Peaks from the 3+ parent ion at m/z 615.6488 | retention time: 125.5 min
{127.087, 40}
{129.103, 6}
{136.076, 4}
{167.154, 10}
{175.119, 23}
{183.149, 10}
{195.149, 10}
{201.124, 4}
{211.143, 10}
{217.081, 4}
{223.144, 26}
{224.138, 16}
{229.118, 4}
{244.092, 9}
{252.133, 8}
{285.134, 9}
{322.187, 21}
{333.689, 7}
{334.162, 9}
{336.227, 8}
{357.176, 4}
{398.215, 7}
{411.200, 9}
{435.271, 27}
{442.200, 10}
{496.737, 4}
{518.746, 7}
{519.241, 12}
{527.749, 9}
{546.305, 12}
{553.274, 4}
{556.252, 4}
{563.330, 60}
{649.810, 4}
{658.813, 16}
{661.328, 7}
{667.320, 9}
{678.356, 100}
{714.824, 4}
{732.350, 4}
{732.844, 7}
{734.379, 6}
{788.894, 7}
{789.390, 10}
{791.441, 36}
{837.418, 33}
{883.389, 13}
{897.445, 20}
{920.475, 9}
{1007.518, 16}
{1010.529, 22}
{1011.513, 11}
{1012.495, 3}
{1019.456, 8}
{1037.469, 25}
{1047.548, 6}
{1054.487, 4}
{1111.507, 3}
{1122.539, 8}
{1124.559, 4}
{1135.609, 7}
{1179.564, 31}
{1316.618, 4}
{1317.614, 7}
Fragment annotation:
* 175.119 = y1
* 183.149 = internal PL-CO
* 201.124 = internal ID-CO
* 211.143 = internal PL
* 217.081 = internal SE
* 229.118 = internal ID
* 244.092 = internal DQ
* 252.133 = b2-NH3
* 285.134 = internal FH
* 322.187 = y2
* 333.689 = b5++
* 357.176 = internal IDQ
* 398.215 = internal LFH
* 411.200 = b7-NH3++
* 435.271 = y3
* 518.746 = b9-H2O++
* 519.241 = b9-NH3++
* 527.749 = b9++
* 546.305 = y4-NH3
* 563.330 = y4
* 649.810 = y11-H2O++
* 658.813 = y11++
* 661.328 = y5-NH3
* 667.320 = internal PLFHGD
* 678.356 = y5
* 732.350 = y12++
* 788.894 = y13++
* 789.390 = y13++ iso1
* 791.441 = y6
* 837.418 = y14++
* 920.475 = y7
* 1007.518 = y8
* 1037.469 = b9-NH3
* 1054.487 = b9
* 1122.539 = y9
* 1179.564 = y10
* 1316.618 = y11
Proposed sequence: [Carbamyl]-KPLFHGDSEIDQLFR - 99%
Modifications: carbamylation on the N-terminus
Monoisotopic mass: 1843.9217 Da
Organism: Homo sapiens
Neutral mass: 1843.925 Da
Order not shown by the fragments: none

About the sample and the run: This one is from Homo sapiens. The sample: strain: LoVo. The digesting enzyme was trypsin. Acquired with HCD fragmentation.